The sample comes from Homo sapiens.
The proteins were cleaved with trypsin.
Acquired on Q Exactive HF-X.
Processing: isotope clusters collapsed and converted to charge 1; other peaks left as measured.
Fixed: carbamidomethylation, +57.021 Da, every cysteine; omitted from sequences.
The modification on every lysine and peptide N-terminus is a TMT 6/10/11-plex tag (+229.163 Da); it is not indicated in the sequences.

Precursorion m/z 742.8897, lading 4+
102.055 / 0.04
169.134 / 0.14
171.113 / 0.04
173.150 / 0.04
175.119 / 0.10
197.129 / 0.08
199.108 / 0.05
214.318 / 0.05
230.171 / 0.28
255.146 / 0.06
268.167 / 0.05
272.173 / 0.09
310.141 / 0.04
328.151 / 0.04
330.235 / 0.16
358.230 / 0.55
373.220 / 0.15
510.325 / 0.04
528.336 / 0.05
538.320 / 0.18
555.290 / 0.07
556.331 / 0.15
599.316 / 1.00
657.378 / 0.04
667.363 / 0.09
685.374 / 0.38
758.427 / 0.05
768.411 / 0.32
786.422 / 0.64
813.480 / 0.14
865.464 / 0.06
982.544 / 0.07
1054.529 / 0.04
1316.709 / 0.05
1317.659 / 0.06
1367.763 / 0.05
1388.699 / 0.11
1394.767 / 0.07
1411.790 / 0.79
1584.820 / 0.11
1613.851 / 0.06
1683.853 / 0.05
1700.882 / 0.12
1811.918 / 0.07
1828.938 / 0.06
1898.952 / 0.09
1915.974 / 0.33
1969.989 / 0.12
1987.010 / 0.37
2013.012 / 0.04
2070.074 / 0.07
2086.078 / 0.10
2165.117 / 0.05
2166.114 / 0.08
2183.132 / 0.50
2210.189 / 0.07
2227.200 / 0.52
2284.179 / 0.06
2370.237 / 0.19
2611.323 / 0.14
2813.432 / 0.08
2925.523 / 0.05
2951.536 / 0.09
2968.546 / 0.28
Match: QPTETPVASQSSDKPSRDPETPR
Assignment confidence: secure, 99%
Other candidates: none found
Modified residues: only the fixed ones | Molecular formula: C119[13C]8H208N34[15N]2O45 | Calculated monoisotopic mass: 2967.5303 Da | Mass error: -0.2 ppm | Share of listed intensity explained: 84% | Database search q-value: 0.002 | From protein: Cell division cycle-associated protein 3 (CDCA3, Q99618) | Protein's organism: Homo sapiens | Neutral mass: 2967.530 Da | Order not fixed by the main ion series: P2-T3, S12-D13, P15-D18, P19-E20
Labelled peaks:
mz,ion
175.119,y(1)
272.173,y(2)
373.220,y(3)
599.316,y(5)
1054.529,y(9)
1411.790,y(10)
1613.851,y(12)
1700.882,y(13)
1828.938,y(14)
1915.974,y(15)
1987.010,y(16)
2086.078,y(17)
2183.132,y(18)
2284.179,y(19)
2611.323,y(22)
358.230,b(1)
556.331,b(3)
685.374,b(4)
786.422,b(5)
982.544,b(7)
2370.237,b(18)
255.146,y(2)-NH3
1394.767,y(10)-NH3
1683.853,y(13)-NH3
1811.918,y(14)-NH3
1898.952,y(15)-NH3
1969.989,y(16)-NH3
2165.117,y(18)-H2O
2166.114,y(18)-NH3
538.320,b(3)-H2O
667.363,b(4)-H2O
768.411,b(5)-H2O
865.464,b(6)-H2O
330.235,a(1)
528.336,a(3)
657.378,a(4)
758.427,a(5)
2968.546,prec
169.134,internal PV-CO
171.113,internal VA
197.129,internal PV
199.108,internal PT
268.167,internal PVA
310.141,internal PTE-H2O
328.151,internal PTE
102.055,imm E
230.171,tag ion